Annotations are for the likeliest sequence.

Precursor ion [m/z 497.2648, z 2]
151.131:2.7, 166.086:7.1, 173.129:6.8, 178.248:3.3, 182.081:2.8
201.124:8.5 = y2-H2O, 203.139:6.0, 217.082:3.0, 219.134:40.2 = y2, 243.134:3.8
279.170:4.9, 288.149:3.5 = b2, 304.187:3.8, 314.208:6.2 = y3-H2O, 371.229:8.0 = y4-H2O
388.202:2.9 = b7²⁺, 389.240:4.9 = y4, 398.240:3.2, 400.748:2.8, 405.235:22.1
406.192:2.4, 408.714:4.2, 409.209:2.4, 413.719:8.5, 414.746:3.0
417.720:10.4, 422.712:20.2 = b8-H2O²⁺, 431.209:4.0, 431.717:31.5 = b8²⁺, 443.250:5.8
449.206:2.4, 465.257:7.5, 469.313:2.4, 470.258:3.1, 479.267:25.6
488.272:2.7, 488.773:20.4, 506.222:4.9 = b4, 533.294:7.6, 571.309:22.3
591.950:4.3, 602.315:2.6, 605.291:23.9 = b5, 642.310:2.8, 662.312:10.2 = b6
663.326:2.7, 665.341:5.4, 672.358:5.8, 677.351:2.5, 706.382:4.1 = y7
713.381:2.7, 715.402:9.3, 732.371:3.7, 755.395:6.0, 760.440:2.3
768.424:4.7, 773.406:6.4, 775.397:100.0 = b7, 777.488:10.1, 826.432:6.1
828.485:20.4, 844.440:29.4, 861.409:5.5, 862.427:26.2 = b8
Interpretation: MRMSVGLSL
Estimated probability: 99%
Modifications: none; Chemical formula: C41H76N12O12S2; Mass error: +0.3 ppm; Bond coverage: 6 of 8; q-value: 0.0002; Taxon: Homo sapiens; Observed mass: 992.515 Da
Likely also present: SEGKSILLF (2+, m/z 497.28): y1 166.086, b2 217.082, y2 279.170, b6 602.315, b7 715.402, y7 777.488, b8 828.485

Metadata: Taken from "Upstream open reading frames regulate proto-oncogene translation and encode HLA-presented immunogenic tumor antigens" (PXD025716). The biological source of the sample is Homo sapiens. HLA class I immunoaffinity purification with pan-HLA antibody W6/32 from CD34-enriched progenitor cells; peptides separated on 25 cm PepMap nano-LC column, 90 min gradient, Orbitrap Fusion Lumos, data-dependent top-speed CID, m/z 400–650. Experimental condition: material: CD34-enriched hematopoietic progenitor cells from mobilized blood; clinical group: benign (no hematological malignancy); extract: HLA class I peptides (W6/32 immunoaffinity); method: nano-LC-MS/MS, Orbitrap Fusion Lumos, CID, positive. The workflow contained no protease digestion step. MS/MS fragmentation: CID.